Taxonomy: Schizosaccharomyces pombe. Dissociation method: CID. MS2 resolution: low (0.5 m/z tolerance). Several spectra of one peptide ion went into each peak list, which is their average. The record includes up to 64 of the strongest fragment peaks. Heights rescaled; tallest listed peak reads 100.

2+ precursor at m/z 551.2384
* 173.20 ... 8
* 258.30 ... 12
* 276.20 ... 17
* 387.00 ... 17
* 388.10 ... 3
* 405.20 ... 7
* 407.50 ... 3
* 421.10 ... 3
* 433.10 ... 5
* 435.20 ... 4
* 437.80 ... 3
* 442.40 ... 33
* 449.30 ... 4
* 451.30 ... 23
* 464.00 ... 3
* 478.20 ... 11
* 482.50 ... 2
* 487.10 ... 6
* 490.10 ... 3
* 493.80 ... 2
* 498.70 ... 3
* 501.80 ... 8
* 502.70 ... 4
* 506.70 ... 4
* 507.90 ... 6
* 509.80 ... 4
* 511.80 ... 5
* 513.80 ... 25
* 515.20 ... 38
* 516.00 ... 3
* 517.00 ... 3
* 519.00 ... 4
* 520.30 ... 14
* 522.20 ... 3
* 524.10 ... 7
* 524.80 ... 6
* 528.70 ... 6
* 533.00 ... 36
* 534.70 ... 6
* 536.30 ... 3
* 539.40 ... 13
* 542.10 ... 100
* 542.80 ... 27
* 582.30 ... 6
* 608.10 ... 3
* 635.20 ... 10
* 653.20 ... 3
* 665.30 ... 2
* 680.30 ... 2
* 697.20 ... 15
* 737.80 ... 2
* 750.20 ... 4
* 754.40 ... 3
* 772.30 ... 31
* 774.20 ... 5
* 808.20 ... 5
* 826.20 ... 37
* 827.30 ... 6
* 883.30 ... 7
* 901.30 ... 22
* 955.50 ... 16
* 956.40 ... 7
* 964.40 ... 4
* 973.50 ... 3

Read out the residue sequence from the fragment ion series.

A precursor at m/z 551.2384 with charge 2+ means a neutral mass of 1100.462 Da.

Beginning at water plus a proton (19.018), read the y ions from the C-terminus:
y2 276.20: +257.18 = a gap consistent with A + W, or E + K/Q, or R + T
y3 405.20: +129.00 = E
y4 520.30: +115.10 = D
y5 635.20: +114.90 = D
y6 772.30: +137.10 = H
y7 901.30: +129.00 = E
Mass difference, last y ion to MH+: 200.17 = a gap consistent with A + E, or C + P, or L/I + S, or T + V

Reading the b ions from the N-terminus, with a proton (1.007) as the start:
b? 582.30: +581.29 = an unassigned stretch
b? 697.20: +114.90 = D
b? 826.20: +129.00 = E
b? 955.50: +129.30 = E
The whole peptide (MH+ - H2O) lies 127.96 above the last b ion, matching K/Q

So far the sequence reads {200.17}EHDDEE(K/Q), with masses in place of the unread parts.

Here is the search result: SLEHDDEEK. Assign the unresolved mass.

200.17 = SL (calculated 200.116)
Whole peptide: calculated 1100.462 Da, measured 1100.462.

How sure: secure, 99%
Interpreted peaks: 173.20 is a2, 276.20 is y2, 387.00 is y6^2+ or y3-H2O, 405.20 is y3, 442.40 is y7-H2O^2+, 449.30 is b4-H2O, 451.30 is y7^2+, 478.20 is b8^2+, 520.30 is y4, 542.10 is precursor-H2O^2+, 582.30 is b5, 635.20 is y5, 697.20 is b6, 754.40 is y6-H2O, 772.30 is y6, 826.20 is b7, 827.30 is b7 isotope, 883.30 is y7-H2O, 901.30 is y7, 955.50 is b8, 956.40 is b8 isotope